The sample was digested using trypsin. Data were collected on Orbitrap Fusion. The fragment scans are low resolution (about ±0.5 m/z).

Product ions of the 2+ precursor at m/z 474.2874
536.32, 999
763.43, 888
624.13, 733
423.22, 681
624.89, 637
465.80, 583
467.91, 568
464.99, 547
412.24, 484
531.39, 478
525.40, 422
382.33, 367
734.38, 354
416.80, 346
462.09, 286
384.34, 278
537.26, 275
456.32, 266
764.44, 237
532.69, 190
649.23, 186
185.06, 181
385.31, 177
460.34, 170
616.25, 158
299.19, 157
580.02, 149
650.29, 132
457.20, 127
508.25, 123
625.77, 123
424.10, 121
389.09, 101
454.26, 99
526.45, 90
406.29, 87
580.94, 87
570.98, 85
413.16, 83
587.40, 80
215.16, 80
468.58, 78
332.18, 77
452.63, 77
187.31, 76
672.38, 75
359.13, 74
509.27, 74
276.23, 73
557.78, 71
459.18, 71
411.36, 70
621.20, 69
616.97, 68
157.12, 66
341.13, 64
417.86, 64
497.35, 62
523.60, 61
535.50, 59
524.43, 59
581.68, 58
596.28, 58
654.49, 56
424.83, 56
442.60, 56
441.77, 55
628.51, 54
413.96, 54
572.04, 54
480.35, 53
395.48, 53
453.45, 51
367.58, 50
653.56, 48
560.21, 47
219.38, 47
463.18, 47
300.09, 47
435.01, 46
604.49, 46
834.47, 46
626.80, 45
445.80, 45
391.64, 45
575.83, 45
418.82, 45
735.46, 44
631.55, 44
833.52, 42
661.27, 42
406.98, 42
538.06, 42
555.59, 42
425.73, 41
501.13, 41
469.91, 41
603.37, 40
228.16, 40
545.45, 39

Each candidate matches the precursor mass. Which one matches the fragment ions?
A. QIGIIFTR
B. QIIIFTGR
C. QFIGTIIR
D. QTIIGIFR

Candidate A, QIGIIFTR. Totals of matched b and y ions: 8 for A, 2 for B, 4 for C and 3 for D.

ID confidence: fairly high
Peak identities:
y2	276.23
y3	423.22
y4	536.32
b3	299.19
b4	412.24
b5	525.40
b6	672.38
y1-H2O	157.12
y3-NH3	406.29
b5-NH3	508.25
precursor-H2O^2+	464.99
b4 M+1	413.16
y3 M+1	424.10
b5 M+1	526.45
y4 M+1	537.26